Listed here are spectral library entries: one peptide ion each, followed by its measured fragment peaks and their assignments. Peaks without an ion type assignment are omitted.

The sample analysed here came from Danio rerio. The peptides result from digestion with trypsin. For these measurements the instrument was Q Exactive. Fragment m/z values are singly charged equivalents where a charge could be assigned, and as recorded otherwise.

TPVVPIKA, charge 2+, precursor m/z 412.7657
(723.476, 93) (y7);(626.422, 17) (y6);(527.354, 49) (y5);(506.333, 6) (int. PVVPI)
(494.296, 5) (b5);(476.283, 7) (b5-H2O);(438.305, 5) (int. VPIK);(428.287, 100) (y4)
(397.245, 23) (b4);(393.250, 12) (int. PVVP);(379.233, 5) (b4-H2O);(369.249, 7) (a4)
(353.728, 7) (y7-NH3++);(339.239, 26) (int. PIK);(331.235, 5) (y3);(298.176, 48) (b3)
(296.197, 29) (int. PVV);(280.165, 12) (b3-H2O);(242.186, 6) (int. IK);(218.150, 92) (y2)
(214.647, 3) (y4++);(211.143, 21) (int. PI);(201.123, 12) (y2-NH3);(199.144, 7) (int. VV)
(199.108, 36) (b2);(197.128, 70) (int. PV);(183.149, 27) (int. PI-CO);(181.097, 3) (b2-H2O)
(171.149, 14) (int. VV-CO);(171.112, 59) (a2);(169.133, 43) (int. PV-CO)
Estimated confidence: 0.99